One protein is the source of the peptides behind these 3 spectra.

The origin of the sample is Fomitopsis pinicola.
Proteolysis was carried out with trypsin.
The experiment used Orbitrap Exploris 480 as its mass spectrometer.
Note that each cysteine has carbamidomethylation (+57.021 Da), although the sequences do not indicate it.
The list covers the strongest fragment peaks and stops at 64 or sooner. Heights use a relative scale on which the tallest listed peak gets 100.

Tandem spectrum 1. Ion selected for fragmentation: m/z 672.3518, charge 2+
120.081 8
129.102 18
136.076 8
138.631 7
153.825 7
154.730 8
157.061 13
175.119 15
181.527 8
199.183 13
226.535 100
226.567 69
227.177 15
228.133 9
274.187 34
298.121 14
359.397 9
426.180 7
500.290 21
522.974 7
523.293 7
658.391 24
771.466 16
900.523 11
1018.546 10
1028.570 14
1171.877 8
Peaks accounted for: 274.19 is y2 | 658.39 is y6 | 771.47 is y7 | 175.12 is y1 | 298.12 is b2-H2O | 1028.57 is y9 | 900.52 is y8 | 426.18 is b3-H2O
Candidates: {"EWQELGIVDVR": "confident"}

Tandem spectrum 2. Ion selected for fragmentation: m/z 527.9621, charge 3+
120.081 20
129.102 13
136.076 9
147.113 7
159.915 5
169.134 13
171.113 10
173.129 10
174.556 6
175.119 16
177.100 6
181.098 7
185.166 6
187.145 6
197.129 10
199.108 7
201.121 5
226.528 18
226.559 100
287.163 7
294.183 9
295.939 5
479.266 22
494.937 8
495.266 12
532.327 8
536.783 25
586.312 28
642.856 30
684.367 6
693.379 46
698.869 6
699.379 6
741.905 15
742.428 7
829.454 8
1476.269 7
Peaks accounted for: 693.38 is y14^2 | 642.86 is y13^2 | 586.31 is y12^2 | 536.78 is y11^2 | 479.27 is y10^2 | 175.12 is y1 | 741.91 is y15^2 | 169.13 is a2 | 197.13 is b2 | 171.11 is int PT-CO | 494.94 is y15^3 | 181.10 is int PT-H2O | 199.11 is int PT | 287.16 is y6^2
Candidates: {"VPTLVDAALEAGGGRR": "confident"}

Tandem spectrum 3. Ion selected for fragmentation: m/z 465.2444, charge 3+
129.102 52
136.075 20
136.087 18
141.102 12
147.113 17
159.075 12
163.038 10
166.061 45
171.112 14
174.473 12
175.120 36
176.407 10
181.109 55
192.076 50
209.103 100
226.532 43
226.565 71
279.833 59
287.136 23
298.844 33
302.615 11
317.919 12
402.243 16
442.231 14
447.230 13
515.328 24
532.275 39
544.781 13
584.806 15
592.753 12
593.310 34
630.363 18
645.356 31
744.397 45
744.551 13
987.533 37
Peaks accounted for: 209.10 is b2 | 181.11 is a2 | 744.40 is y6 | 987.53 is y8 | 175.12 is y1 | 593.31 is y10^2 | 515.33 is y4 | 630.36 is y5 | 402.24 is y3 | 584.81 is y10-NH3^2 | 442.23 is int PTDK | 544.78 is y9^2
Candidates: {"AHPTDKNDLLNR": "confident"}

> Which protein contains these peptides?
Cytochrome P450 oxidoreductase OrdA-like protein (FOMPIDRAFT_152196, S8E679, Fomitopsis schrenkii).

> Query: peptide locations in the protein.
AHPTDKNDLLNR (224-235), VPTLVDAALEAGGGRR (593-608), EWQELGIVDVR (962-972).

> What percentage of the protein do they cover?
4% of the sequence (39 out of 1058 residues).